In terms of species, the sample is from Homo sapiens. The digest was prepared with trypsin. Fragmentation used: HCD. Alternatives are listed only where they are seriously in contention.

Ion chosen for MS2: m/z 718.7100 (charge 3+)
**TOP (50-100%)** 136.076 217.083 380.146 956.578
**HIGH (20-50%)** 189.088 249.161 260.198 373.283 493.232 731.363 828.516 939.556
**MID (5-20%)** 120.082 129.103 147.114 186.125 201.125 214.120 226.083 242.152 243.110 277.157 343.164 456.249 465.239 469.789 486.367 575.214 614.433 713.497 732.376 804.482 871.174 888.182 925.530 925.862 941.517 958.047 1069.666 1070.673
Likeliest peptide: SEYIYGENQLQDVQILLK via the M+1 peak
Probability correct: 0.85
Next best: another sequence or form 0.15
Mods: none | Molecular formula: C97H153N23O32 | From protein: UBX domain-containing protein 2B (UBXN2B, Q14CS0) | Protein positions: 130-147 | Protein's organism: Homo sapiens | Observed mass: 2153.108 Da (M+1 peak)
Labelled peaks: y_1 (147.114); y_2 (260.198); y_3 (373.283); y_4 (486.367); y_6 (713.497); y_7 (828.516); y_8 (956.578); y_9 (1069.666); b_2 (217.083); b_3 (380.146); b_4 (493.232); y_1-H2O (129.103); y_8-NH3 (939.556); y_8-H2O 2+ (469.789); a_2 (189.088); a_4 (465.239); internal QL (242.152); internal NQ (243.110); internal YI-CO (249.161); internal YI (277.157); internal QDV (343.164); internal LQDV (456.249); imm. Y (136.076); y_9 iso1 (1070.673)